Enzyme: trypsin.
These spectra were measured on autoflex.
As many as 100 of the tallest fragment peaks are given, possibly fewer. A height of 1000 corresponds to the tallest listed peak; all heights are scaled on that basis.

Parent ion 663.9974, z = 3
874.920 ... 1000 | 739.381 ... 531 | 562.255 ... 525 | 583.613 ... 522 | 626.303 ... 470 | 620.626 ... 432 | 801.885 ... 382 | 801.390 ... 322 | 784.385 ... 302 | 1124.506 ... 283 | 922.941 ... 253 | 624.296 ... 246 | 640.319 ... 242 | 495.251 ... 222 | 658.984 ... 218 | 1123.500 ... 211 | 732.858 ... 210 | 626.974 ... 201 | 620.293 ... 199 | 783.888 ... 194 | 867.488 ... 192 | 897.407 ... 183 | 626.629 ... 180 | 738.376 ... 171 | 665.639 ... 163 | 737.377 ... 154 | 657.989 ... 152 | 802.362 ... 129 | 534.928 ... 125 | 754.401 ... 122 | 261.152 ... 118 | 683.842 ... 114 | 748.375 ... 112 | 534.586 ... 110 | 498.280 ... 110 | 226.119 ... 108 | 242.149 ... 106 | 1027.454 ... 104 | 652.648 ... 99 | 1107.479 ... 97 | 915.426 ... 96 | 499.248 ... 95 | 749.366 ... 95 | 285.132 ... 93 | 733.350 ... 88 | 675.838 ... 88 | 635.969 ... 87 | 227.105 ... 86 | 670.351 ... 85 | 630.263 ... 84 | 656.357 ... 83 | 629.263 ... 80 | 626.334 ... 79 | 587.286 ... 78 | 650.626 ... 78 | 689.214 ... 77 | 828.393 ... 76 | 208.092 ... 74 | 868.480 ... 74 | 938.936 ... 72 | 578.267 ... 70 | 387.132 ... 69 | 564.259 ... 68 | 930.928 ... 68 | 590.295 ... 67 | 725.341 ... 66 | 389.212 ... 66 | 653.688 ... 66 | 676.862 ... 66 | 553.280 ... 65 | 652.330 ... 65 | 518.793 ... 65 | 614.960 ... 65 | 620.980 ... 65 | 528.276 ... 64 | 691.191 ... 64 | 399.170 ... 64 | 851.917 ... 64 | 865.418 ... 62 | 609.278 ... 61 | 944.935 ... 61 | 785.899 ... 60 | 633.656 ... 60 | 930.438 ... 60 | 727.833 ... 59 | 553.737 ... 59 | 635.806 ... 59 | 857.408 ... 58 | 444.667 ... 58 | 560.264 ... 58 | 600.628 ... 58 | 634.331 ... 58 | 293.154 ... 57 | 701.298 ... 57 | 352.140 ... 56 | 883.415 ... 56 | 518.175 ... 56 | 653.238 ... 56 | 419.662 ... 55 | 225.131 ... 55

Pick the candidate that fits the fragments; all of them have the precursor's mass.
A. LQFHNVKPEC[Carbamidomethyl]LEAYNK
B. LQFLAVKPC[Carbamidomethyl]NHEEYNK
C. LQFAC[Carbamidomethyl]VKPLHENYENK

A fits best.

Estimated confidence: almost certain
Peak labels:
b2 242.15
y2 261.15
int FH 285.13
int PEC[Carbamidomethyl] 387.13
b3 389.21
y4 495.25
y9-17^2 553.74
y9^2 562.26
y14^3 583.61
y5 624.30
y10^2 626.30
b5 640.32
prec-18^3 657.99
y11^2 675.84
b11^2 683.84
y12^2 732.86
y6 737.38
b6 739.38
b12^2 748.38
b13^2 783.89
b13^2 13C 784.39
y13^2 801.39
y13^2 13C 801.89
b14^2 865.42
b7 867.49
y14^2 874.92
y7 897.41
y15-17^2 930.44
y15^2 938.94
y9 1123.50
y9 13C 1124.51